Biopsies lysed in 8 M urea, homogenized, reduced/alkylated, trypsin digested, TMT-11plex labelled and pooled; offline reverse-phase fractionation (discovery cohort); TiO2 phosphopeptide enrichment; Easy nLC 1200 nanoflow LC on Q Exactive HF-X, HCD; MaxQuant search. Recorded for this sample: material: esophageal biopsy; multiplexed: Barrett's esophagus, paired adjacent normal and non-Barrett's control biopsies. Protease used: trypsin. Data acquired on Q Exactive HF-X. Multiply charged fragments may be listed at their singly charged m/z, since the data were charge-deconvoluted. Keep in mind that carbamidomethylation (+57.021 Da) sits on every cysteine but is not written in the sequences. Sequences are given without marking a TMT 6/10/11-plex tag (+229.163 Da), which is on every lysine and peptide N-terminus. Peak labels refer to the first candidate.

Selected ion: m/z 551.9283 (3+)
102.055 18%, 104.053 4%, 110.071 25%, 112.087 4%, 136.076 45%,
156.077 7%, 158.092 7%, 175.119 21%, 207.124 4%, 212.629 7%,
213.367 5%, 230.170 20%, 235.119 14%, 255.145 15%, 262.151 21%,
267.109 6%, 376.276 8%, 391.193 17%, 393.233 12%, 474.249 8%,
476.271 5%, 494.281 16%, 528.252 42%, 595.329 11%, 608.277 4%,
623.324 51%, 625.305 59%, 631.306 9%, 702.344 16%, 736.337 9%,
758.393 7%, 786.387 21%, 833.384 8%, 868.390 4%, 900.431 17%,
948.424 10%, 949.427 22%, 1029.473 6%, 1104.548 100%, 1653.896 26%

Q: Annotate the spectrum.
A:
175.12: y1
262.15: y2
391.19: y3
528.25: y4
625.31: y5
868.39: y7
393.23: b1
494.28: b2
623.32: b3
786.39: b4
900.43: b5
1029.47: b6
158.09: y1-NH3
608.28: y5-NH3
736.34: y6-H2O
476.27: b2-H2O
595.33: a3
758.39: a4
207.12: int(PH-CO)
235.12: int(PH)
267.11: int(HE)
102.06: imm(E)
110.07: imm(H)
112.09: imm(R-NH3)
136.08: imm(Y)
230.17: tag ion

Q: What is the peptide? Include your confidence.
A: YTEYNEPHESR (confidence 0.99)